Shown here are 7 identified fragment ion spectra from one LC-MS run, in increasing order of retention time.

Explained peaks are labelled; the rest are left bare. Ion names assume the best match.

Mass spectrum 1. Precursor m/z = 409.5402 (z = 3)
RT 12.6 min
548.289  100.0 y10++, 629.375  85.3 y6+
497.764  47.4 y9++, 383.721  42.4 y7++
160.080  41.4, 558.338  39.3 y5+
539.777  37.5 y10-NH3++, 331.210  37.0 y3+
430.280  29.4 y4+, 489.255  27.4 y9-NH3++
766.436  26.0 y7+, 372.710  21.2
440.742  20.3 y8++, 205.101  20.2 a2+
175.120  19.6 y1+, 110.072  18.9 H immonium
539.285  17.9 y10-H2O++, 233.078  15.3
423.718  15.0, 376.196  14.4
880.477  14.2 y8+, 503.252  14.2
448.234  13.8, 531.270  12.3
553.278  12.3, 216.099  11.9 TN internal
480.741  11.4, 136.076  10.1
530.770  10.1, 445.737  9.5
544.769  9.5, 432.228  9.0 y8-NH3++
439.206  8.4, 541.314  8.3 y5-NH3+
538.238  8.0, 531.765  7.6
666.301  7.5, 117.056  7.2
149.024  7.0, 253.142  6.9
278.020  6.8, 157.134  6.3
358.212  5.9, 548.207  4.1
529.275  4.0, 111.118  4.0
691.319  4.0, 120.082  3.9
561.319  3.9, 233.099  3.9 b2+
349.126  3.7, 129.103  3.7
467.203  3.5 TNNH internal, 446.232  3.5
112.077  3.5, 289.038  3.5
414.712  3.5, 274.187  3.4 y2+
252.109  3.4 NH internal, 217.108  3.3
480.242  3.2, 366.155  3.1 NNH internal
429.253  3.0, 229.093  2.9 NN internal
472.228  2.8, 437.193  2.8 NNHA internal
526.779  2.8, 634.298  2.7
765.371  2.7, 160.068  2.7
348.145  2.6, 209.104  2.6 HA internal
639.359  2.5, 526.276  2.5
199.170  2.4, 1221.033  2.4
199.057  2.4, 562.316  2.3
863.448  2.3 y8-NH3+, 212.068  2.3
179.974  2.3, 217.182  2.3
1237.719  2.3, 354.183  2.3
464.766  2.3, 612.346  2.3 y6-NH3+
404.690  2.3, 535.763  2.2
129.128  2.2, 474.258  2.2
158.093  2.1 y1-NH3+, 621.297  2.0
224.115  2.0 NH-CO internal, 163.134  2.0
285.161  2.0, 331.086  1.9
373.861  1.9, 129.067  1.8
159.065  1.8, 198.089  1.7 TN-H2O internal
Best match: MTNNHAQVGVR
ID confidence: 0.99

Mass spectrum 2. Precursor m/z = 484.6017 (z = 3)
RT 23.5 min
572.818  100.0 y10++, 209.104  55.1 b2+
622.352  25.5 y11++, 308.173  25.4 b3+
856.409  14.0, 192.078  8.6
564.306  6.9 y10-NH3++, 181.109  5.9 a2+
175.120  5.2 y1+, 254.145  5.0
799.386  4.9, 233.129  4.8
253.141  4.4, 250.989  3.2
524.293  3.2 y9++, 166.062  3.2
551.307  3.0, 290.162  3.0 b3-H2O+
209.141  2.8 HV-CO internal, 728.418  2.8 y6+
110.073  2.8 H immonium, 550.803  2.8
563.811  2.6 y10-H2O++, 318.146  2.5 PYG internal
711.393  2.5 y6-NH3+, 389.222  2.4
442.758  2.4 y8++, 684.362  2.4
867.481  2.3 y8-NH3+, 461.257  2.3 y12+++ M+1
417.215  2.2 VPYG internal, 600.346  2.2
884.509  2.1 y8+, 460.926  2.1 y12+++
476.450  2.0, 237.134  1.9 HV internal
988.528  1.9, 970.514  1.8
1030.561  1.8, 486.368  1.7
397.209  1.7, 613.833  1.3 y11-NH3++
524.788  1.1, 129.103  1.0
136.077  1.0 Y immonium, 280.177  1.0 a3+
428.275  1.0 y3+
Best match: AHVPYGVAQTPRR
ID confidence: 0.99

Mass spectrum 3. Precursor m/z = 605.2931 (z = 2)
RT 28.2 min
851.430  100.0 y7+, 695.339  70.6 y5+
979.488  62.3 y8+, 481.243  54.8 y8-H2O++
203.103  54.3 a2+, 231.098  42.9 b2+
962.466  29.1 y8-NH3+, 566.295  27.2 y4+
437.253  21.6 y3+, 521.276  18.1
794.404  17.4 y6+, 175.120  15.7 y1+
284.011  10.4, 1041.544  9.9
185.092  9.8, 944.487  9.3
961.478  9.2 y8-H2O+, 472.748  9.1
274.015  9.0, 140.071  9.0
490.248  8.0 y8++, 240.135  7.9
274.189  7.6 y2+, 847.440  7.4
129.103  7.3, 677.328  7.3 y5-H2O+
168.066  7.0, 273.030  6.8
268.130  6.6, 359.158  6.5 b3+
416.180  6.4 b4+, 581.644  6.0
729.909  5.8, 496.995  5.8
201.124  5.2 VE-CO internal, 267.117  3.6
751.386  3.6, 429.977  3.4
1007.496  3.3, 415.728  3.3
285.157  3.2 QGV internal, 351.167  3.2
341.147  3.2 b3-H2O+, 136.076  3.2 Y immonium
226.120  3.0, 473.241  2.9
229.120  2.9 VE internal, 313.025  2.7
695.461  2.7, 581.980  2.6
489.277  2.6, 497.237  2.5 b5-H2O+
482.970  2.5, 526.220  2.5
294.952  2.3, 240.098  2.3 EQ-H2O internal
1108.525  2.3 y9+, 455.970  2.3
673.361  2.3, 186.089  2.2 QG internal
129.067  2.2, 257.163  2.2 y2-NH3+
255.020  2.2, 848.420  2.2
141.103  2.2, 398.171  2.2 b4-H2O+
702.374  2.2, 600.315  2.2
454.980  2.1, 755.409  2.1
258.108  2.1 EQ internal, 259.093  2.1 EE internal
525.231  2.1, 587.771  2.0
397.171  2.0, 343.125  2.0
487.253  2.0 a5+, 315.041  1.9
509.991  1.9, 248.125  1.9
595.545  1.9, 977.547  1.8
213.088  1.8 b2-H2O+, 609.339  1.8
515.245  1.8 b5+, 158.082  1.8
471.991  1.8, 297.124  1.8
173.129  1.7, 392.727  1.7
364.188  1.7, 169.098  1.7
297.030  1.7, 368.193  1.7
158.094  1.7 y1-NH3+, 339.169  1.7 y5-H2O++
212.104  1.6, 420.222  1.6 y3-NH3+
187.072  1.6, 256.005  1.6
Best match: TEQGVEEYVR
ID confidence: 0.99

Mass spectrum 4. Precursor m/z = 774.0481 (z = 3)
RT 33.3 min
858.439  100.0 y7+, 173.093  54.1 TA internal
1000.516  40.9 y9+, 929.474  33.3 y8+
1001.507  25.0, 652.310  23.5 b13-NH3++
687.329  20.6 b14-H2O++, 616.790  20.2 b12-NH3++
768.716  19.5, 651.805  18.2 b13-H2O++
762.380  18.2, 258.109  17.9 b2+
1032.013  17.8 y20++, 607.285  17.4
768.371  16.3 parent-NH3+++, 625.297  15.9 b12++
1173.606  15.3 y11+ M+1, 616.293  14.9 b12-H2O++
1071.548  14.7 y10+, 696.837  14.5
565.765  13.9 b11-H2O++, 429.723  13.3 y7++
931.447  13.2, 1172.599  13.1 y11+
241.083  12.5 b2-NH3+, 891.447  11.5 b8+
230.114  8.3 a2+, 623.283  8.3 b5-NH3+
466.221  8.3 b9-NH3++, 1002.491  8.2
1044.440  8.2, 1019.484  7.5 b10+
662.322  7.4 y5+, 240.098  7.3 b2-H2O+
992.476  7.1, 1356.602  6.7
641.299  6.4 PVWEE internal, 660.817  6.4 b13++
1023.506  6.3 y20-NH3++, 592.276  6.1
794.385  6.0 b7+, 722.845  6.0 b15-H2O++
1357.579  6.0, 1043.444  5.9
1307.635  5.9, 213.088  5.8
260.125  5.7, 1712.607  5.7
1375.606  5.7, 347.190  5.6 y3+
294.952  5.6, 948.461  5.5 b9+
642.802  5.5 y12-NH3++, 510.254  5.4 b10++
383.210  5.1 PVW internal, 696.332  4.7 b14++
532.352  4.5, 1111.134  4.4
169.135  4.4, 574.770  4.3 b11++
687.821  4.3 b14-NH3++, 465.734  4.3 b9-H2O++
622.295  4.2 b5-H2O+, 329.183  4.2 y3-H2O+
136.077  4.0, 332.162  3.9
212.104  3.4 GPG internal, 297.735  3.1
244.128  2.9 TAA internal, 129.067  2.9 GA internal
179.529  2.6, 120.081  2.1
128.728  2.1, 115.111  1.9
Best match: QEPREPGPGAETAAAPVWEEAK
ID confidence: 0.99

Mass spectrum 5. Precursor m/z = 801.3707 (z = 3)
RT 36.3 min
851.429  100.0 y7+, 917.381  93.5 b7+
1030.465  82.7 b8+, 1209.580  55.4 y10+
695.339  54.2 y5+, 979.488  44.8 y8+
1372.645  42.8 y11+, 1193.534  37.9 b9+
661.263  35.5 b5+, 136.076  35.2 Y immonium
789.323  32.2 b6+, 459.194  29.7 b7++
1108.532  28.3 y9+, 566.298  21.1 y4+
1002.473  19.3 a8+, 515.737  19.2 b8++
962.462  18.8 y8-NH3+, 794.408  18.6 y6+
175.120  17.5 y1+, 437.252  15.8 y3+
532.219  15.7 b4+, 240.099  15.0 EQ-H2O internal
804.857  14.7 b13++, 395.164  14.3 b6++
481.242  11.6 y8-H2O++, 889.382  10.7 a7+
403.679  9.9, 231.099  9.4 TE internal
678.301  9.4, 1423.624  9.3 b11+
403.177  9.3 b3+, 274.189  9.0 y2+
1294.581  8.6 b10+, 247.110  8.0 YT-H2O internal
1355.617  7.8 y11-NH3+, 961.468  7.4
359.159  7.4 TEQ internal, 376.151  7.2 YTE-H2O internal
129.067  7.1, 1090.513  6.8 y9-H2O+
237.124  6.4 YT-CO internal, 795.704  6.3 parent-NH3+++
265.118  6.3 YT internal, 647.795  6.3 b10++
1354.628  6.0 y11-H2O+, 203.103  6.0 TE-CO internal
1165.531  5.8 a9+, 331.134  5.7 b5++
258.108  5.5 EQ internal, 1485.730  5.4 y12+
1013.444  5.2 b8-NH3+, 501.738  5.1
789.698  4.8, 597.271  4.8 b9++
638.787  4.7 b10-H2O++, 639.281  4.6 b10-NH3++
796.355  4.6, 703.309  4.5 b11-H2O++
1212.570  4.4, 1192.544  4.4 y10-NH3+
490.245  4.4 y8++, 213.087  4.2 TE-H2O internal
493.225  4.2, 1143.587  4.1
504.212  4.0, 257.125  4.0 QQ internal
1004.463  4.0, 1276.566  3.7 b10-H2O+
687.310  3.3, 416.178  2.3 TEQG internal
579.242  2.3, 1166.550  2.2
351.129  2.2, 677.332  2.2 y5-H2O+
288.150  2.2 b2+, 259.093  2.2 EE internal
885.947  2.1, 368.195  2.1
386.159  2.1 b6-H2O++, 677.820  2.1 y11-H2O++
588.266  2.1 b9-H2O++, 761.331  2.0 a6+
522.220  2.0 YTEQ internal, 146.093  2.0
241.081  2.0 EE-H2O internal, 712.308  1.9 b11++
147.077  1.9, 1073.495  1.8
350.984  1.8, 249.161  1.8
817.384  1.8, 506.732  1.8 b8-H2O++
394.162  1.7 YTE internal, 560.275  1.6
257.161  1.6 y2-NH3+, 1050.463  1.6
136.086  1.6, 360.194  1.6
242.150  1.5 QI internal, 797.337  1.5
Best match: RMDEEQQIYTEQGVEEYVR
ID confidence: 0.99

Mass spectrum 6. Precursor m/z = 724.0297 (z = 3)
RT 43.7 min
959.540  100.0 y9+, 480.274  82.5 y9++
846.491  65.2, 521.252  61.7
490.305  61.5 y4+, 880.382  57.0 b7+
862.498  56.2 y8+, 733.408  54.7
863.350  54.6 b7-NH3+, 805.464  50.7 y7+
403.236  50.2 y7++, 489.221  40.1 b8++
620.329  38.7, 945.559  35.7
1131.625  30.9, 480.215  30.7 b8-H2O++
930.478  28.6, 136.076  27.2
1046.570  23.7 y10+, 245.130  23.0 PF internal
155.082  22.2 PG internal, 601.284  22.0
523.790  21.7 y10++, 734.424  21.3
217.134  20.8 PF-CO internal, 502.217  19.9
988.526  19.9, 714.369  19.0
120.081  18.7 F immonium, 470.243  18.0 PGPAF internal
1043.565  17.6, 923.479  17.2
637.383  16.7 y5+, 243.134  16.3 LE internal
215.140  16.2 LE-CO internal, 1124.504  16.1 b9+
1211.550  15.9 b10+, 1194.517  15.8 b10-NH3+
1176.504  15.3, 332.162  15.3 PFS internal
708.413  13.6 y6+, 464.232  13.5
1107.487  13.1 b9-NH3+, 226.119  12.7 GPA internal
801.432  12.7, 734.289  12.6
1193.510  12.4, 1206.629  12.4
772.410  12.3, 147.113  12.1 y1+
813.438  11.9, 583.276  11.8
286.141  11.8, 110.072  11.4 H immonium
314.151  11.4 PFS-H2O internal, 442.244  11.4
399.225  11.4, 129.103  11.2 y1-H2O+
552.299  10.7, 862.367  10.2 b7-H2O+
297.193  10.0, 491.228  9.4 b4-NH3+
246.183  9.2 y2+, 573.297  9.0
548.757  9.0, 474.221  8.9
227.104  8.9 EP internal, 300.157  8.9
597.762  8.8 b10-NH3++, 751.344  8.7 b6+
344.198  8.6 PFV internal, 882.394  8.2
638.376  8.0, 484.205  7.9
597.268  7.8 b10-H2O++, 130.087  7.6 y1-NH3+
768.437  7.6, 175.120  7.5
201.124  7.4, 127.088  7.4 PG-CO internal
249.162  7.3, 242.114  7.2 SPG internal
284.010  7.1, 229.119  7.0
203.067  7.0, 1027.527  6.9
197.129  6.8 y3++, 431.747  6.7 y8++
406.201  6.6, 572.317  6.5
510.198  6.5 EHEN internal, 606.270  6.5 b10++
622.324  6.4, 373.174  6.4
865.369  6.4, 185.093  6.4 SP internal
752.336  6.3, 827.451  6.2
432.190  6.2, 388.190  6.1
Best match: QLEHENEPFSPGPAFPFVK
ID confidence: 0.99

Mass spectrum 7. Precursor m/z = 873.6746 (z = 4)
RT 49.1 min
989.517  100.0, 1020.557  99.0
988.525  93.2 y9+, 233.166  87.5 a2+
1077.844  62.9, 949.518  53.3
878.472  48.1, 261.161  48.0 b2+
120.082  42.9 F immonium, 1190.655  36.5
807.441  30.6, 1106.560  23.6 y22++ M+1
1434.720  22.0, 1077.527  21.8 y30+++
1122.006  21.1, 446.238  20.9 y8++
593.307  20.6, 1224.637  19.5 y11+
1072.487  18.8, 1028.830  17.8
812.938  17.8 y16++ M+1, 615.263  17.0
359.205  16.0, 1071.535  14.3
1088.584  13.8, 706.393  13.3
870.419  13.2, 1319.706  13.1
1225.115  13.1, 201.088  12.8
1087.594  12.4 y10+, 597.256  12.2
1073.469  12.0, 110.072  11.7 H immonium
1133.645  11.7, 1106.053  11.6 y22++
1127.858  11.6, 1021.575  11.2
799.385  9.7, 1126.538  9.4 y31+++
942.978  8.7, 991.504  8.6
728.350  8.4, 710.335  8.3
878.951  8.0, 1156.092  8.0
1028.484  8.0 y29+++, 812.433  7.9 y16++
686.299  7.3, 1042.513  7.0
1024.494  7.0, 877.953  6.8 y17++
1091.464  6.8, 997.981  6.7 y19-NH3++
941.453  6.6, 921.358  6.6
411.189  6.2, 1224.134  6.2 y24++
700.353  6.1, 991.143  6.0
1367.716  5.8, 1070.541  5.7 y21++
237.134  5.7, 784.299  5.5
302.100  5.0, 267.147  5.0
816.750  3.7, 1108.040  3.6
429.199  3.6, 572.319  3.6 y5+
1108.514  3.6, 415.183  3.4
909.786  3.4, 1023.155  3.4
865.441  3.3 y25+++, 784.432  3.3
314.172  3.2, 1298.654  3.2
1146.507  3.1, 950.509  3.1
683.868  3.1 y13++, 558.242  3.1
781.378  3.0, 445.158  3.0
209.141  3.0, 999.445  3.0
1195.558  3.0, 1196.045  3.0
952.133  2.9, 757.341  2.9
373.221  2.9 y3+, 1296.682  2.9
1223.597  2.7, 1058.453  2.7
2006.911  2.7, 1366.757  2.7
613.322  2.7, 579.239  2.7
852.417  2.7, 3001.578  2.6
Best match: IFFDDQMFHVAGAQEMGTVAAHVPYGVAQTPR as its M+1 isotope
ID confidence: 0.90

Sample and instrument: The sample was sourced from Homo sapiens. Fragmentation by HCD.